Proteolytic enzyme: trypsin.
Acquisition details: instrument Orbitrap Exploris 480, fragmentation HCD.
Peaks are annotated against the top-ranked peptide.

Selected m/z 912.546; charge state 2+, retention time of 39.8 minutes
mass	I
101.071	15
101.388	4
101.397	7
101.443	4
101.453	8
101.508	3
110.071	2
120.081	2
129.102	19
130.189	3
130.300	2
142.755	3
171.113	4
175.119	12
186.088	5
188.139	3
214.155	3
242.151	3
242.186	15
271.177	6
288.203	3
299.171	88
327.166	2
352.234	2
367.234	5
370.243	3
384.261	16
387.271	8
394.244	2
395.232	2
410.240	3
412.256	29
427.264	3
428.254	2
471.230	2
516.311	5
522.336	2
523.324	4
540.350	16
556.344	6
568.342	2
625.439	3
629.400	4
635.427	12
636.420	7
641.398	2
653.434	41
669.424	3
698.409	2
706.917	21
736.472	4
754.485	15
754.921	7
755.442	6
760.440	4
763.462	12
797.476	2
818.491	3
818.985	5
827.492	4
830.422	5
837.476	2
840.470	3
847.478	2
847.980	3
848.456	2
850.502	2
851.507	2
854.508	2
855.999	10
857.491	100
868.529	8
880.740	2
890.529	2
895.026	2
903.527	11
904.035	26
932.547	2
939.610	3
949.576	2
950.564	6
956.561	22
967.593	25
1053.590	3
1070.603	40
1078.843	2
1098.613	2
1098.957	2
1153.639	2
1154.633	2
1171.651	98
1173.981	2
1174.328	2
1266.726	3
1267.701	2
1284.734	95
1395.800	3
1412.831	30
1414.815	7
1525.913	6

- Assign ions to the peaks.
  immonium Q at 101.07, b2 at 171.11, y1 at 175.12, internal-GQ at 186.09, internal-QL-CO at 214.16, internal-QL at 242.15, internal-LK at 242.19, a3 at 271.18, y2 at 288.20, b3 at 299.17, y3-NH3 at 370.24, a4 at 384.26, y3 at 387.27, b4-H2O at 394.24, b4-NH3 at 395.23, b4 at 412.26, internal-GQLK at 427.26, internal-LTNV at 428.25, internal-PMLE at 471.23, y4 at 516.31, b5-H2O at 522.34, b5-NH3 at 523.32, b5 at 540.35, a6 at 625.44, y5 at 629.40, b6-H2O at 635.43, b6 at 653.43, y12-NH3^2 at 698.41, y12^2 at 706.92, b7-H2O at 736.47, b7 at 754.49, y6 at 760.44, y13^2 at 763.46, y14-H2O^2 at 818.49, y14^2 at 827.49, y7-NH3 at 840.47, y15^2 at 856.00, y7 at 857.49, b8 at 868.53, prec-NH3^2 at 904.04, b9-H2O at 949.58, b9-NH3 at 950.56, y8 at 956.56, b9 at 967.59, y9 at 1070.60, y10-H2O at 1153.64, y10-NH3 at 1154.63, y10 at 1171.65, y11-H2O at 1266.73, y11-NH3 at 1267.70, y11 at 1284.73, y12-NH3 at 1395.80, y12 at 1412.83, y13 at 1525.91

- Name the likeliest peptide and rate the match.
  IGQLKLTNVPMLEVLR
Est. probability: 99%